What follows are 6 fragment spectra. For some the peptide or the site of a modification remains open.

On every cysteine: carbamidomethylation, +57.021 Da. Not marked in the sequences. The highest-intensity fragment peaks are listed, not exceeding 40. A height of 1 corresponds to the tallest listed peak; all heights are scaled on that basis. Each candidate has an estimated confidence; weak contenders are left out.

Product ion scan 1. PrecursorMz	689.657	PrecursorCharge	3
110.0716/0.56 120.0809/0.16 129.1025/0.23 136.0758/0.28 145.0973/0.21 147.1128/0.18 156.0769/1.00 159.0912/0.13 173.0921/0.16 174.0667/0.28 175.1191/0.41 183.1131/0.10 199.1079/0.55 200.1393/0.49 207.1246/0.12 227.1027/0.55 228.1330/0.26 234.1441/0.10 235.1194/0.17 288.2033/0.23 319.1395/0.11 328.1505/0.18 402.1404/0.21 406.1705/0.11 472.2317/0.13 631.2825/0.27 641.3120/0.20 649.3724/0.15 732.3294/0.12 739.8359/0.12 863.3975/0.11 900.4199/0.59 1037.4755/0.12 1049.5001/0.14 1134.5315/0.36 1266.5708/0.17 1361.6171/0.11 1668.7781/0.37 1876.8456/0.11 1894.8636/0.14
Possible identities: unknown

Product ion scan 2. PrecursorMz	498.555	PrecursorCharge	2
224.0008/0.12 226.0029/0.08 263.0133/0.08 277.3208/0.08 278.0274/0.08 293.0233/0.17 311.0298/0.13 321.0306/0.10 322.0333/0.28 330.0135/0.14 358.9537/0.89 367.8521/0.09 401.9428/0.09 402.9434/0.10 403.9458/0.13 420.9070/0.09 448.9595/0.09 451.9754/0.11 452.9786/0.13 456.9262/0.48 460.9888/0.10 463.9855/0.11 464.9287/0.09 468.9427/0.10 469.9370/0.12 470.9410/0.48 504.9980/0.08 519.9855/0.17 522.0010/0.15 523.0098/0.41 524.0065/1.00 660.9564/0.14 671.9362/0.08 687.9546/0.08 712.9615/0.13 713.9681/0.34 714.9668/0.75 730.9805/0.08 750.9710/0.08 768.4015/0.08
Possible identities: not identified

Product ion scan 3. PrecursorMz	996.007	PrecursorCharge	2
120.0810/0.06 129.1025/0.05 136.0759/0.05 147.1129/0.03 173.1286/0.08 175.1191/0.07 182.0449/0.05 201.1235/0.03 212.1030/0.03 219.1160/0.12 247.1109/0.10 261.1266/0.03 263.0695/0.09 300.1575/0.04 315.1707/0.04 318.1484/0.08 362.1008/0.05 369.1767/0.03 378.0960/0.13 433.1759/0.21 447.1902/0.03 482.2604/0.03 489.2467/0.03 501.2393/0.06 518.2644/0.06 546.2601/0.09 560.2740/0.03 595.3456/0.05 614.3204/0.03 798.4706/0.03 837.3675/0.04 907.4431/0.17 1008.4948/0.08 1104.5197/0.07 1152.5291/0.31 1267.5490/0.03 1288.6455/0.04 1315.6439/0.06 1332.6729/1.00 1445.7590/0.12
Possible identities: unknown

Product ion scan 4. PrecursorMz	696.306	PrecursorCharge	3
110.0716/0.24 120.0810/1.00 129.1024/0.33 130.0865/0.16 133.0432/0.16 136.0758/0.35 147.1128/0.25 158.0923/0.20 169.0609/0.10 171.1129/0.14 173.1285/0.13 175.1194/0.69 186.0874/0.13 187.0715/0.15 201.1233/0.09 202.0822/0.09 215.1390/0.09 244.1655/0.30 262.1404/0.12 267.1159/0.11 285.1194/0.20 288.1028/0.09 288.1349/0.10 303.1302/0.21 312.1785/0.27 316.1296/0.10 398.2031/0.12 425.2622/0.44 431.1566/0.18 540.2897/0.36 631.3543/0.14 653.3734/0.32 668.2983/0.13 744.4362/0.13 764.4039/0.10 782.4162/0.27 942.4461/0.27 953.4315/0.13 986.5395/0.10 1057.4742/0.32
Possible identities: no reliable match

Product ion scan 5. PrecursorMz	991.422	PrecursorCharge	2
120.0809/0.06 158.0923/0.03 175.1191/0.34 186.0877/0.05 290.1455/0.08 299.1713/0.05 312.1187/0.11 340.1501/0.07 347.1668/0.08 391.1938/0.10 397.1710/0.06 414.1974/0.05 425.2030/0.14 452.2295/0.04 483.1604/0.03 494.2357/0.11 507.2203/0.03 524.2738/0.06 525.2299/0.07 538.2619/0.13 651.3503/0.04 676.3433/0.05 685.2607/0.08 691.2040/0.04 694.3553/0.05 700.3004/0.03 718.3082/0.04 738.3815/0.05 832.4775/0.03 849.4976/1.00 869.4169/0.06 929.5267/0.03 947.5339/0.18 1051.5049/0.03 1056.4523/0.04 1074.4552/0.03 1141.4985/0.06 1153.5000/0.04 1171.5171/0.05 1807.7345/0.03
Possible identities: no peptide assigned

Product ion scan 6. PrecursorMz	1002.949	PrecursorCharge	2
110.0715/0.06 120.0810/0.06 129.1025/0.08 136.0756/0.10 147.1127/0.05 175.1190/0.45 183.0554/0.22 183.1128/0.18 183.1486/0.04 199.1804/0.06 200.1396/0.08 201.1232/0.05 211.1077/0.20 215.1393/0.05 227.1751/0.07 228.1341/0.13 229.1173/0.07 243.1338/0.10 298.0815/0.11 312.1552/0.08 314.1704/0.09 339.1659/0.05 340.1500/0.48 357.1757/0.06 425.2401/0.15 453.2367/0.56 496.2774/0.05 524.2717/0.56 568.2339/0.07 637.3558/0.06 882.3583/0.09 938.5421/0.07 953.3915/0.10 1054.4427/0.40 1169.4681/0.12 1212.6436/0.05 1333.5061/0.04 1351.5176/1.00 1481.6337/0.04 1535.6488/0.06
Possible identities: no confident match

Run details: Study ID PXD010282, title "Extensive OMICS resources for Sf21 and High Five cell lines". Species listed for the study: Spodoptera frugiperda and Trichoplusia ni. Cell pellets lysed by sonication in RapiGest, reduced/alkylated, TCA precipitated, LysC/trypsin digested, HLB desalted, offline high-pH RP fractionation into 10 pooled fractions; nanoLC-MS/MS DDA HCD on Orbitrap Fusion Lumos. Proteins were subjected to digestion with trypsin. Fragment peaks have been charge-reduced to 1+ wherever their charge could be determined.